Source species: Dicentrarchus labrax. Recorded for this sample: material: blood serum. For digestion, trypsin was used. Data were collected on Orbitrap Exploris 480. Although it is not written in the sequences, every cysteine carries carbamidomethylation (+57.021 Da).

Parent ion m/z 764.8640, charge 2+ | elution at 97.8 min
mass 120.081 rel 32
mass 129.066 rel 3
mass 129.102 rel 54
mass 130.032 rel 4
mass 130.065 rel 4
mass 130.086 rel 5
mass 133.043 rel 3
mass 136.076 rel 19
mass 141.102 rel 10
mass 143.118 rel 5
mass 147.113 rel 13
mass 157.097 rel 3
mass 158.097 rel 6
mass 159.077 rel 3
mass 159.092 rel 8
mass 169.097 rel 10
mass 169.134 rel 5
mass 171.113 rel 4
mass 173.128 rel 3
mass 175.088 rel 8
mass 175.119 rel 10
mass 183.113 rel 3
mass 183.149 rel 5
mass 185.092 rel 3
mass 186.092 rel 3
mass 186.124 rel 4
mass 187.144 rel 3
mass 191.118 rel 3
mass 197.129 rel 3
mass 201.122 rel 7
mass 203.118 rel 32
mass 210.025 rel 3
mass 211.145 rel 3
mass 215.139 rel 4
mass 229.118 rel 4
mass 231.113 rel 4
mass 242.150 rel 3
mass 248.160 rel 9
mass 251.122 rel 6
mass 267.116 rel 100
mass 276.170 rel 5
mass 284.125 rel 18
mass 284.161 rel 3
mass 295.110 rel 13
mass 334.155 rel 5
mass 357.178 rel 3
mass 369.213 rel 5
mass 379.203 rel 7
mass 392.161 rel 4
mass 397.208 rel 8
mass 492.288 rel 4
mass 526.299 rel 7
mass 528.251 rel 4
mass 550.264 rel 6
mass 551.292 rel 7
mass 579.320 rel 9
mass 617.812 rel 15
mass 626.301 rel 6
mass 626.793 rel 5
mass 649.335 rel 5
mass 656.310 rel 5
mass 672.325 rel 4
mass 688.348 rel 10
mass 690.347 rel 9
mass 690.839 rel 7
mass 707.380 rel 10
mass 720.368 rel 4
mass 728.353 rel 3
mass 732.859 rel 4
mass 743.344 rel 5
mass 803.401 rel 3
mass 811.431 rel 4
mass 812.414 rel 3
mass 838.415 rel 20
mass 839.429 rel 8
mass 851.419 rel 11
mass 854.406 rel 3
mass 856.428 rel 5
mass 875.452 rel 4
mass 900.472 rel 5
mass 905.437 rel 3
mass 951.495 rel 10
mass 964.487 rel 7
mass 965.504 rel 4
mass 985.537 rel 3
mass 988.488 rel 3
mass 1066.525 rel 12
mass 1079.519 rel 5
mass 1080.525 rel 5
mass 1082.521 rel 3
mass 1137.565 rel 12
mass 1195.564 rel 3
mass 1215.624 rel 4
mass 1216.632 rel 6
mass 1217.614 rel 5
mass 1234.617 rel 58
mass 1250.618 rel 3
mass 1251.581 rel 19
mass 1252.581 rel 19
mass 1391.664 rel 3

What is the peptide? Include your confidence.
M[Oxidation]FPADLMQSLMTK
How sure: firm, 99%

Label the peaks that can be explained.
[(120.081, "Imm-F"), (129.102, "y1-H2O"), (130.086, "y1-NH3"), (141.102, "PA-CO internal"), (147.113, "y1"), (169.097, "PA internal"), (173.128, "SL-CO internal"), (183.113, "SL-H2O internal"), (201.122, "SL internal"), (229.118, "DL internal"), (231.113, "b2-CH4SO"), (248.160, "y2"), (267.116, "a2"), (284.125, "PAD internal"), (295.110, "b2"), (379.203, "y3"), (392.161, "b3"), (397.208, "PADL internal"), (492.288, "y4"), (528.251, "PADLM internal"), (579.320, "y5"), (617.812, "y11^2"), (656.310, "PADLMQ internal"), (690.347, "y6-NH3"), (707.380, "y6"), (838.415, "y7"), (951.495, "y8"), (1066.525, "y9"), (1137.565, "y10"), (1234.617, "y11")]

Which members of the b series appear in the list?
b2 and b3.

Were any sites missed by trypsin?
It has none.